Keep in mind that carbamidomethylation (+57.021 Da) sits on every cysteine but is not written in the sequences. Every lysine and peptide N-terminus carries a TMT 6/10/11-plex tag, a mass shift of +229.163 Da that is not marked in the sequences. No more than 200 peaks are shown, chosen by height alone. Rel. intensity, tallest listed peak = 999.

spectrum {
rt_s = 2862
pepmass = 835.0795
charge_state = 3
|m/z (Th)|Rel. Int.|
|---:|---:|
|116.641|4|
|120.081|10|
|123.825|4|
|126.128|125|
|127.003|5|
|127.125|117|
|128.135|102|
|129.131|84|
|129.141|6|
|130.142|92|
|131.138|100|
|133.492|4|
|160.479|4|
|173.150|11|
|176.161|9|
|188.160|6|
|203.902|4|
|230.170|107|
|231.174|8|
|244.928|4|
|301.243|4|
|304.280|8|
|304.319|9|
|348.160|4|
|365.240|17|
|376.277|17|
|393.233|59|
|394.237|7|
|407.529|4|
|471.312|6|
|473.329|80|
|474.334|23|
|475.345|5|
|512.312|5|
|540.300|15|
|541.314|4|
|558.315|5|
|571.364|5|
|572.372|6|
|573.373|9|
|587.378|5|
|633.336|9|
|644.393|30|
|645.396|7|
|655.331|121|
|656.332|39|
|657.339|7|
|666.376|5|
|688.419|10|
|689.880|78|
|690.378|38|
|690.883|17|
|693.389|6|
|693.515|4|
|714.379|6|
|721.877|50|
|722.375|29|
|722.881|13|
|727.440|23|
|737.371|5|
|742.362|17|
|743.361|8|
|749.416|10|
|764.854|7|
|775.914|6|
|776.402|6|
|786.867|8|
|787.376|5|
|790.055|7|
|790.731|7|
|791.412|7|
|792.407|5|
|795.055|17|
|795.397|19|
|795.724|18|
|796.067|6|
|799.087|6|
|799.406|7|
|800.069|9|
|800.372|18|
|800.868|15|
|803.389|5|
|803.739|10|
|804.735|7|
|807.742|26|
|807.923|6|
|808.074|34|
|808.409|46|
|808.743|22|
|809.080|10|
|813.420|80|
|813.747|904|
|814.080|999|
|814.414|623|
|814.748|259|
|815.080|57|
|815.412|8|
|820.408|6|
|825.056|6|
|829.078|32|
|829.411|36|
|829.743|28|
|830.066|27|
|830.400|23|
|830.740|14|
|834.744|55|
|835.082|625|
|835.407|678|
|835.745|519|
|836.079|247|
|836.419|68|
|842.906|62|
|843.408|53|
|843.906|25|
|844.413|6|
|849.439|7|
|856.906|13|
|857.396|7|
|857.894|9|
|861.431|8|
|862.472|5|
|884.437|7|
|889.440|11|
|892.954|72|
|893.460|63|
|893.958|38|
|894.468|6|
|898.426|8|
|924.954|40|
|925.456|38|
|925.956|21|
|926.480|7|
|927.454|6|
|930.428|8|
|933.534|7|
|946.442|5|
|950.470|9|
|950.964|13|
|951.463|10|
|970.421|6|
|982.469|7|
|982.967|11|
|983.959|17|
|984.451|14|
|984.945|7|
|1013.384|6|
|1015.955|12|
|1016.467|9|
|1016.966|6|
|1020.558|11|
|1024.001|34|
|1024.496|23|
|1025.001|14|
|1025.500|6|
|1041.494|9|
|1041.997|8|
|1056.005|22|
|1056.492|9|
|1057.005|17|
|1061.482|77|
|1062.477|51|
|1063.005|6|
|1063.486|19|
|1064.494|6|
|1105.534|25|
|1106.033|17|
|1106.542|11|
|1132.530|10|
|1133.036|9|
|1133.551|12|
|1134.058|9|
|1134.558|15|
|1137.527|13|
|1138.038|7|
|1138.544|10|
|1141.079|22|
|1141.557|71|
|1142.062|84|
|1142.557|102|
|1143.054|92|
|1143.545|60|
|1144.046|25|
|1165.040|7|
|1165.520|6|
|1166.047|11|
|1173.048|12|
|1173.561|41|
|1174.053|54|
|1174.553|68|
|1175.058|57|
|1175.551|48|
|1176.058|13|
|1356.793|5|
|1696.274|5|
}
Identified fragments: no assignments
Possible identities: unidentified

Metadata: The sample was obtained from Rattus norvegicus. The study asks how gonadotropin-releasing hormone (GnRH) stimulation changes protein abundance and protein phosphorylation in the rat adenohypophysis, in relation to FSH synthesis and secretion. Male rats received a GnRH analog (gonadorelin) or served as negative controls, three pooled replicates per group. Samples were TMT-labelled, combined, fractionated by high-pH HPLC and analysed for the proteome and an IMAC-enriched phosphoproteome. The sample: material: adenohypophysis; multiplexed conditions: negative control and GnRH (gonadorelin) treated. The digestion used trypsin. Precursors were fragmented using HCD; instrument: Q Exactive HF.